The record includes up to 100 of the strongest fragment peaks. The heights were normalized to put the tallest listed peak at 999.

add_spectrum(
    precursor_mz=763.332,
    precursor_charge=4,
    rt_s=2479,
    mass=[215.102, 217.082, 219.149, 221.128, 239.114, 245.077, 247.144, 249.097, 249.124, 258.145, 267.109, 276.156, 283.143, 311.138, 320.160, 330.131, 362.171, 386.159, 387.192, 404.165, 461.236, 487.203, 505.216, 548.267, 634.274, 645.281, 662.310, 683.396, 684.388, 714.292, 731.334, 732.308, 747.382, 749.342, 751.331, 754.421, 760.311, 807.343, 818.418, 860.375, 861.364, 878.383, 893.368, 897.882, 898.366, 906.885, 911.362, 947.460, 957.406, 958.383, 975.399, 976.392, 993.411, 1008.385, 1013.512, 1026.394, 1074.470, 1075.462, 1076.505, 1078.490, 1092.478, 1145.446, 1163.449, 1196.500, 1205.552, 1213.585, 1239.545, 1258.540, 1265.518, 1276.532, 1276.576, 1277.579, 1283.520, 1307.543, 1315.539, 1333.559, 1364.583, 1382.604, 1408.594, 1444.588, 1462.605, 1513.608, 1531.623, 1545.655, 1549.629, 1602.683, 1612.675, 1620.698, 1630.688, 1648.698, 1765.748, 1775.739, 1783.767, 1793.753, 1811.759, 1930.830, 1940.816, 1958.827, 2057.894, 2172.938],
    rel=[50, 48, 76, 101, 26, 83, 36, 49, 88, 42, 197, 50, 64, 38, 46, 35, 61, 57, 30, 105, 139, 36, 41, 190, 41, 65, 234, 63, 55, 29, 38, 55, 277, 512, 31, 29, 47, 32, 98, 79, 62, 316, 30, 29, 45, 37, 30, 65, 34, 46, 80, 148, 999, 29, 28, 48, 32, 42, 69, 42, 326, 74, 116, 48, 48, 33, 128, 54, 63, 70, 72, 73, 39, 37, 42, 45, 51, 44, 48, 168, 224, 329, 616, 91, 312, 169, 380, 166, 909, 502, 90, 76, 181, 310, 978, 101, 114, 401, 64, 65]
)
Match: EHHTFGSDDHLGESVYFVDESNSGQEK
Match confidence: confident
Close rivals: none
Modified residues: none
Elemental formula: C130H184N36O50
Share of listed intensity explained: 76%
Bonds covered: 20 of 26
Organism: Sordaria macrospora
Precursor neutral mass: 3049.299 Da
Stretches of unproven order: E1-H2, F5-D8, G24-Q25, E26-K27
Marked peaks:
215.102 → internal VD
217.082 → internal ES
219.149 → internal FV-CO
239.114 → a2
245.077 → internal DE
247.144 → internal FV
249.097 → b2-H2O
258.145 → y2-H2O
267.109 → b2
276.156 → y2
283.143 → internal YF-CO
311.138 → internal YF
362.171 → internal FVD
386.159 → b3-H2O
387.192 → y3-NH3
404.165 → b3
461.236 → y4
487.203 → b4-H2O
505.216 → b4
548.267 → y5
634.274 → b5-H2O
645.281 → y6-NH3
662.310 → y6
731.334 → y7-H2O
749.342 → y7
860.375 → y8-H2O
861.364 → y8-NH3
878.383 → y8
911.362 → b8
975.399 → y9-H2O
976.392 → y9-NH3
993.411 → y9
1008.385 → b9-H2O
1026.394 → b9
1074.470 → y10-H2O
1075.462 → y10-NH3
1092.478 → y10
1145.446 → b10-H2O
1163.449 → b10
1239.545 → y11
1276.532 → b11
1315.539 → b12-H2O
1333.559 → b12
1444.588 → b13-H2O
1462.605 → b13
1531.623 → b14-H2O
1549.629 → b14
1620.698 → a15
1630.688 → b15-H2O
1648.698 → b15
1783.767 → a16
1793.753 → b16-H2O
1811.759 → b16
1930.830 → a17
1940.816 → b17-H2O
1958.827 → b17
2057.894 → b18
2172.938 → b19
Probably co-isolated: TFAEEEAPSGM[Oxidation]LAR, 2+, precursor 762.85. Ions: b2 249.124, b3 320.160, y7 747.382, y8 818.418, y9 947.460, y10 1076.505, y11 1205.552, y12 1276.576

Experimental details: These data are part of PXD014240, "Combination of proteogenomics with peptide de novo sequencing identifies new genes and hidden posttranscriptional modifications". The sample originates from Sordaria macrospora. Sample details: strain: R19027 (wild type); genotype: wild type; genome: PRJNA391581; material: mycelium; time: 7 days; medium: BMM liquid medium; method: trypsin digestion, pH 8. Digested with trypsin.